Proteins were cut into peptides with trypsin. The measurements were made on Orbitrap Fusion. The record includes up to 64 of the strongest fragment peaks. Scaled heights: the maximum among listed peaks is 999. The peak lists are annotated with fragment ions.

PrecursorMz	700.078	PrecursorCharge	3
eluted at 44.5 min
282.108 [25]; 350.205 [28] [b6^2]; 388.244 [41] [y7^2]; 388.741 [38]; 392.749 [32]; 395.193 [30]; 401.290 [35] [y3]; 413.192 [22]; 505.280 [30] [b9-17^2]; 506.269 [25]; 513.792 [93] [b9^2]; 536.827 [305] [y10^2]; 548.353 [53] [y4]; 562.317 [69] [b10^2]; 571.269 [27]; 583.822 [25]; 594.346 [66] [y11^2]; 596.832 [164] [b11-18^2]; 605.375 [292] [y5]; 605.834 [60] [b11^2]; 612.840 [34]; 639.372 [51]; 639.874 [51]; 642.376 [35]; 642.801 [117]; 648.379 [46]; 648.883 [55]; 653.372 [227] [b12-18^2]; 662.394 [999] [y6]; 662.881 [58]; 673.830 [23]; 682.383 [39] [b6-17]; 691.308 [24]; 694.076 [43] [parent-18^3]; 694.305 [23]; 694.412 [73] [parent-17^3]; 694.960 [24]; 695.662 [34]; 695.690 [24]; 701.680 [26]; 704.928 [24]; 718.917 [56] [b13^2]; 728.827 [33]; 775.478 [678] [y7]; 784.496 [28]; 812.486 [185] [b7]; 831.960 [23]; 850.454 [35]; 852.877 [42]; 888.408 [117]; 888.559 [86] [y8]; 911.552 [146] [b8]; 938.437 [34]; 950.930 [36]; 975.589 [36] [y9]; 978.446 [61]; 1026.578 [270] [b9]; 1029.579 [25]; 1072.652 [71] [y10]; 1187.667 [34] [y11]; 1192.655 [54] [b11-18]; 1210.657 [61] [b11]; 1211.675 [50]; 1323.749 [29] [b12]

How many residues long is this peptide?
Residues: 19.

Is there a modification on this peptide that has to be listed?
No reportable modification.

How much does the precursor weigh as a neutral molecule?
2097.212 Da [(m/z − 1.00728) × 3].

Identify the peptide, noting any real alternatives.
KITIENIVDPSIIGGFILR - secure

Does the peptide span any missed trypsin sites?
Missed sites: 1, after K1.

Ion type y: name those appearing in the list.
y3, y4, y5, y6, y7, y8, y9, y10 and y11.

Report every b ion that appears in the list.
b6, b7, b8, b9, b10, b11, b12 and b13.